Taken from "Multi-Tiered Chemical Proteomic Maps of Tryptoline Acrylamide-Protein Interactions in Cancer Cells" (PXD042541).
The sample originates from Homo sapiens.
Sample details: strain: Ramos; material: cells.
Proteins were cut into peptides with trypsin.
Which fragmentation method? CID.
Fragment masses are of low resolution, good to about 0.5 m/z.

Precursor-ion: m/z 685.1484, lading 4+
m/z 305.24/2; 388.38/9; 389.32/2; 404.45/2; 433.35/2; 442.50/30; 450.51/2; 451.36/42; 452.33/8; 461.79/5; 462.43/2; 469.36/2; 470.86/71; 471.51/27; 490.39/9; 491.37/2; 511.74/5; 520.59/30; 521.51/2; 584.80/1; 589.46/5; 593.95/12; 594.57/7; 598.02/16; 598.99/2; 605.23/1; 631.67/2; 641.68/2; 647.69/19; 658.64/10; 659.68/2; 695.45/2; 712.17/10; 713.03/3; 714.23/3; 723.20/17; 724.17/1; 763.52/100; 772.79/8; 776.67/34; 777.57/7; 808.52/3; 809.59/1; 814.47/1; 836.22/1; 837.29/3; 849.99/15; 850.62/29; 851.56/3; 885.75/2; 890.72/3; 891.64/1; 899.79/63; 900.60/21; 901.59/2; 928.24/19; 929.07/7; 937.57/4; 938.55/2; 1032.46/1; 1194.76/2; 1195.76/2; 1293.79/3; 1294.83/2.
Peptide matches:
- [+304.2071]-VQYLEQEVEEFVGK[+304.2071]K[+304.2071]	firm, 99%
Chemical formula: C107[13C]21H204N22[15N]6O36 | Monoisotopic mass: 2736.5520 Da | Precursor mass error: +4.6 ppm | Matched intensity: 74% | Protein: BAG family molecular chaperone regulator 4 (BAG4, O95429) | Protein's organism: Homo sapiens | Precursor neutral mass: 2736.564 Da | Order taken from the database: Q2-Y3
Assigned peaks:
451.36	y1
442.50	y2^2
470.86	y3^2
520.59	y4^2
593.95	y5^2
658.64	y6^2
723.20	y7^2
837.29	y9^2
404.45	b1
695.45	b3
808.52	b4
937.57	b5
1194.76	b7
598.02	b7^2
1293.79	b8
647.69	b8^2
712.17	b9^2
776.67	b10^2
849.99	b11^2
899.79	b12^2
928.24	b13^2
433.35	y1-18
763.52	y8-18^2
452.33	y1 13C
809.59	b4 13C
938.55	b5 13C
1195.76	b7 13C
1294.83	b8 13C